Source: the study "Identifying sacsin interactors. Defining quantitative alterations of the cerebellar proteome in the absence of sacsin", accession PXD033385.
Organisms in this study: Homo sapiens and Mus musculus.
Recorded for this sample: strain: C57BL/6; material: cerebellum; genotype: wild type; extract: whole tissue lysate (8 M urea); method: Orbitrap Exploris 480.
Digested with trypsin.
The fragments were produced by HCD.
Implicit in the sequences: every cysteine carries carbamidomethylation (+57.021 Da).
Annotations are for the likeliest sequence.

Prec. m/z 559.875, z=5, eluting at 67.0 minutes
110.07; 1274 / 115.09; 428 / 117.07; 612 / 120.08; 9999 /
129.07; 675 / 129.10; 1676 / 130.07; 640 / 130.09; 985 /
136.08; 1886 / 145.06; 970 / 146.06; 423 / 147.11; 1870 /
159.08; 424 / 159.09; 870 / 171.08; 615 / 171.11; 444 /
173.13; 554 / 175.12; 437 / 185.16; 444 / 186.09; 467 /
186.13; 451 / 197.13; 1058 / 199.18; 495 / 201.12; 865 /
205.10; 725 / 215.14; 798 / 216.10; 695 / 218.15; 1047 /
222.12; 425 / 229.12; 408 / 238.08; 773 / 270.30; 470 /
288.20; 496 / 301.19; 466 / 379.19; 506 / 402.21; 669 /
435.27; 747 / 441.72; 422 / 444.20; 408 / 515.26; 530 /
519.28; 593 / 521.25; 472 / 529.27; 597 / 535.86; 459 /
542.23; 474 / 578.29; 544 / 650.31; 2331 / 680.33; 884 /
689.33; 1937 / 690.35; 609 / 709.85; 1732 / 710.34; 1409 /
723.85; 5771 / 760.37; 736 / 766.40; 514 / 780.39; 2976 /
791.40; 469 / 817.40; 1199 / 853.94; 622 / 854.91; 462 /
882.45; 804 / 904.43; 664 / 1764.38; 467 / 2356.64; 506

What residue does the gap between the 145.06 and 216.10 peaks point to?
It works out to 71.04, which fits alanine (A) (residue mass 71.04).

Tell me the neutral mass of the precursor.
Subtract 1.00728 from the m/z and multiply the result by 5: 2794.339 Da.

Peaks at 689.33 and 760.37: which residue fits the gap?
With a residue mass of 71.04, alanine (A) matches the gap of 71.04.

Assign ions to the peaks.
110.07 Imm-H; 117.07 a2; 120.08 Imm-F; 129.07 internal GA; 129.10 y1-H2O; 130.09 y1-NH3; 145.06 b2; 147.11 y1; 159.09 Imm-W; 186.09 internal GQ; 201.12 y2-NH3; 205.10 internal FG; 216.10 b3; 218.15 y2; 444.20 y9-NH3^2+; 650.31 b12^2+; 689.33 y6; 723.85 b13^2+; 760.37 y7; 780.39 b14^2+; 817.40 b8; 853.94 b15^2+; 882.45 b16^2+; 904.43 y9

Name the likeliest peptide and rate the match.
SGAFGHLFRPDNFIFGQSGAGNNWAK
Estimated confidence: 99%

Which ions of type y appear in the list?
y1, y2, y6, y7 and y9.